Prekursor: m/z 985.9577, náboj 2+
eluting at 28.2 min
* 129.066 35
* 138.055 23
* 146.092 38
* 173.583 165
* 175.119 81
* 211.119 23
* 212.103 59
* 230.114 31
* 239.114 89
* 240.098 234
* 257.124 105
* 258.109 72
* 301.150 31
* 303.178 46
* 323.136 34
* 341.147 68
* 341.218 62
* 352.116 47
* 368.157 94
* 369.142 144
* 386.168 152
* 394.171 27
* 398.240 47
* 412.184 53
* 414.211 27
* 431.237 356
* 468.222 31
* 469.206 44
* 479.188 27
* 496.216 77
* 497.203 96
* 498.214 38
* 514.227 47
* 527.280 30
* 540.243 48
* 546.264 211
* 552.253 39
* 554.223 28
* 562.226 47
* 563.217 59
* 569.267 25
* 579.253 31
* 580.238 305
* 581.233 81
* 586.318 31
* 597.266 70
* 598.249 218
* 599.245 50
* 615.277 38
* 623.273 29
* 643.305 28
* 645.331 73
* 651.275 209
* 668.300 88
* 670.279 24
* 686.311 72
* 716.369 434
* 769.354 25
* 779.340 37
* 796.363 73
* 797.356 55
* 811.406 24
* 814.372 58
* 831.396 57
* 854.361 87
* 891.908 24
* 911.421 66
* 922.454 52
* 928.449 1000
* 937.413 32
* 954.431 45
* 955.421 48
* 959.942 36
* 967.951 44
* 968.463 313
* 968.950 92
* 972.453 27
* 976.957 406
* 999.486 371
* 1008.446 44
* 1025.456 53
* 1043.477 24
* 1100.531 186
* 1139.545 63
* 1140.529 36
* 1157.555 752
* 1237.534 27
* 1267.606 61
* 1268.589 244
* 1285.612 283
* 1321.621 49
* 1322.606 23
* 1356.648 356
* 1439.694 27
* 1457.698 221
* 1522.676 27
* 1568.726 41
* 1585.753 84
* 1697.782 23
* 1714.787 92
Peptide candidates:
  QQEQTAQGTAPDAVDQQR	99%
PTMs: none | Precursor error: -4.1 ppm | Matched intensity: 74% | Organism: Mus musculus | Order not fixed by the main ion series: none
Fragment ions: y1 175.12, int QT-H2O 212.10, int QT 230.11, b2-H2O 239.11, b2-NH3 240.10, b2 257.12, int QE 258.11, int QTA 301.15, y2 303.18, b3-H2O 368.16, b3-NH3 369.14, b3 386.17, y3-NH3 414.21, y3 431.24, b4-H2O 496.22, b4-NH3 497.20, b4 514.23, y4 546.26, b5-H2O 597.27, b5-NH3 598.25, b5 615.28, y12 2+ 643.31, y5 645.33, b6-H2O 668.30, b6 686.31, y6 716.37, b7-H2O 796.36, b7 814.37, y7 831.40, b8-NH3 854.36, y8-NH3 911.42, y8 928.45, b9-H2O 954.43, b9-NH3 955.42, precursor-H2O 2+ 976.96, y9 999.49, b10-H2O 1025.46, b10 1043.48, y10 1100.53, y11-H2O 1139.55, b11 1140.53, y11 1157.56, b12-H2O 1237.53, y12-H2O 1267.61, y12-NH3 1268.59, y12 1285.61, y13 1356.65, y14-H2O 1439.69, y14 1457.70, b15-H2O 1522.68, y15-NH3 1568.73, y15 1585.75, y16-NH3 1697.78, y16 1714.79

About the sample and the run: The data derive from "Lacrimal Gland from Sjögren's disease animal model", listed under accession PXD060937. Sampled organism(s): Mus musculus. Conditions of this sample: material: lacrimal gland; strain: BALB/c; health: healthy control; time: 38 weeks of age; extract: urea lysate, S-Trap tryptic digest. Protease for the digest: trypsin. Which instrument and fragmentation? Orbitrap Fusion ETD and HCD.